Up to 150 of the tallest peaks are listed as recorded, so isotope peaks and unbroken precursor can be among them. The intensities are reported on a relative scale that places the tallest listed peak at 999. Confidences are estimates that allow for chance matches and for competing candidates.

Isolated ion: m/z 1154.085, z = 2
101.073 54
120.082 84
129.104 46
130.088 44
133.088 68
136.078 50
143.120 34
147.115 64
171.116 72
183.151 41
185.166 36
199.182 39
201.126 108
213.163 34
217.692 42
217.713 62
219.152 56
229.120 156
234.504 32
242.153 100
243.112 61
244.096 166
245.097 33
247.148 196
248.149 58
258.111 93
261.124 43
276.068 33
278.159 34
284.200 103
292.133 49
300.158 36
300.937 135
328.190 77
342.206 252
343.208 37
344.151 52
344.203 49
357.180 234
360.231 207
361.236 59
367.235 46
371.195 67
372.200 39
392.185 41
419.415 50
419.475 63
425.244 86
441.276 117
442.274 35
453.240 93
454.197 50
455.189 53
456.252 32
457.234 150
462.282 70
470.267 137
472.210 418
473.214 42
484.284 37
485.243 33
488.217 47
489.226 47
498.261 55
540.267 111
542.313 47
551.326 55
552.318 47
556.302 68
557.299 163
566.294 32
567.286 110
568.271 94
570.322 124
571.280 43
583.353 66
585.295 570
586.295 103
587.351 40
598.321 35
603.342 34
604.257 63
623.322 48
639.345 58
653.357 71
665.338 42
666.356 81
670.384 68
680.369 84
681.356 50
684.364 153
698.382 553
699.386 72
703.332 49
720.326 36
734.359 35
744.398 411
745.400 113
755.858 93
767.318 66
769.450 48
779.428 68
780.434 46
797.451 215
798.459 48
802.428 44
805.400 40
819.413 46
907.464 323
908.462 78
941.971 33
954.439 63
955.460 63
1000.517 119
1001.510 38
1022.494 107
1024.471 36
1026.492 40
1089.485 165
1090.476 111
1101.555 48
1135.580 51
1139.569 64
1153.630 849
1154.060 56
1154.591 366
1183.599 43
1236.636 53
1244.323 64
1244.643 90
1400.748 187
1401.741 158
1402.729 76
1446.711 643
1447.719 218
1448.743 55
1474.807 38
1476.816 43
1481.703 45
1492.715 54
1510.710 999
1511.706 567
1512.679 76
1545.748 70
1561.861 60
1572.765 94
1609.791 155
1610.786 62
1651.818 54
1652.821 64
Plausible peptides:
- DLQDLLVPMM[+15.9949]LDYPNSDAIK 0.60
- DLQDLLVPM[+15.9949]MLDYPNSDAIK 0.35
Species: Carnobacterium divergens
Neutral mass: 2306.155 Da
Explained peaks for the leading candidate:
| m/z | ion |
|---|---|
| 1510.710 | y13 |
| 1446.711 | y13-CH4SO |
| 585.295 | b5 |
| 1511.706 | y13 M+1 |
| 698.382 | b6 |
| 472.210 | b4 |
| 744.398 | y7 |
| 907.464 | y8 |
| 342.206 | DLL internal |
| 357.180 | b3 |
| 1447.719 | y13-CH4SO M+1 |
| 797.451 | b7 |
| 244.096 | QD internal |
| 557.299 | a5 |
| 229.120 | b2 |
| 1609.791 | y14 |
| 470.267 | LQDL internal |
| 441.276 | DLLV internal |
| 745.400 | y7 M+1 |
| 567.286 | b5-H2O |
| 201.126 | a2 |
| 1022.494 | y9 |
| 586.295 | b5 M+1 |
| 242.153 | LQ internal |
| 568.271 | b5-NH3 |
| 755.858 | y13(2+) |
| 680.369 | b6-H2O |
| 908.462 | y8 M+1 |
| 699.386 | b6 M+1 |
| 1545.748 | b13-H2O |
| 670.384 | a6 |
| 767.318 | PMM[+15.9949]LDY internal |
| 147.115 | y1 |
| 604.257 | PMM[+15.9949]LD internal |
| 1610.786 | y14 M+1 |
| 101.073 | Q immonium |
| 1492.715 | y13-H2O |
| 1135.580 | y10 |
| 136.078 | Y immonium |
| 681.356 | b6-NH3 |
| 454.197 | b4-H2O |
| 769.450 | a7 |
| 798.459 | b7 M+1 |
| 489.226 | PMM[+15.9949]L internal |
| 129.104 | y1-H2O |
| 130.088 | y1-NH3 |
| 473.214 | b4 M+1 |
| 392.185 | LDY internal |
| 805.400 | y14(2+) |
| 343.208 | DLL internal M+1 |
| 300.158 | DAI internal |
| 185.166 | LV-CO internal |
| 213.163 | LV internal |
| 245.097 | QD internal M+1 |

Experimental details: Recorded for this sample: material: bacterial cells; medium: meat simulation medium; time: exponential growth phase. Cleaved with trypsin. MS instrument: Q Exactive HF-X | fragmentation: HCD.